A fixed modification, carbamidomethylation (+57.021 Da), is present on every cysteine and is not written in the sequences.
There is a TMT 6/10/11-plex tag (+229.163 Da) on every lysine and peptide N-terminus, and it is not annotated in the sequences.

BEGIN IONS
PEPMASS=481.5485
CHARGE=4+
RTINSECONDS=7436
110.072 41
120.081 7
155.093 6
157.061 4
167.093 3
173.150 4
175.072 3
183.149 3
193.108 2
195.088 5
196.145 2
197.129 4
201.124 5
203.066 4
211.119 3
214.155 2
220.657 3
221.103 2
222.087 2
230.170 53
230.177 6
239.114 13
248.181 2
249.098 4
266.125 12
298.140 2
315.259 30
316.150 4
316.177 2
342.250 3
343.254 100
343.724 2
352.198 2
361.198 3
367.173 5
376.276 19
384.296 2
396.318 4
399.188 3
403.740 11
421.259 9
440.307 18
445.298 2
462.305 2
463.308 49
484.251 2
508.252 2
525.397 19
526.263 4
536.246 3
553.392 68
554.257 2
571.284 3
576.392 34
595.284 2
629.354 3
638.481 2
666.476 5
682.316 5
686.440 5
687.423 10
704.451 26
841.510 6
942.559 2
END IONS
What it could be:
1. IPLLSDLTHQISK (0.99)
Modifications: only the fixed ones | Formula: C82[13C]8H153N19[15N]2O24 | Intensity explained: 83%
Peak annotations: y1 = 376.276, y2 = 463.308, y3 = 576.392, y4 = 704.451, y5 = 841.510, y5^2 = 421.259, y6 = 942.559, y9^2 = 629.354, b1 = 343.254, b2 = 440.307, b3 = 553.392, b4 = 666.476, y2-H2O = 445.298, y4-H2O = 686.440, y4-NH3 = 687.423, y4-H2O^2 = 343.724, a1 = 315.259, a3 = 525.397, a4 = 638.481, int. SD-CO = 175.072, int. LS = 201.124, int. SD = 203.066, int. TH-CO = 211.119, int. TH-H2O = 221.103, int. TH = 239.114, int. HQ = 266.125, int. LSD-H2O = 298.140, int. LSD = 316.150, int. LTH = 352.198, int. THQ = 367.173, imm. H = 110.072, tag ion = 230.170

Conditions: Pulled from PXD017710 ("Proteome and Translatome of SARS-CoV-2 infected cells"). The sample was sourced from Homo sapiens. Experimental condition: run type: fraction series; material: cells; fraction: 8. Digested with trypsin. Spectra from Q Exactive HF, fragmentation method HCD.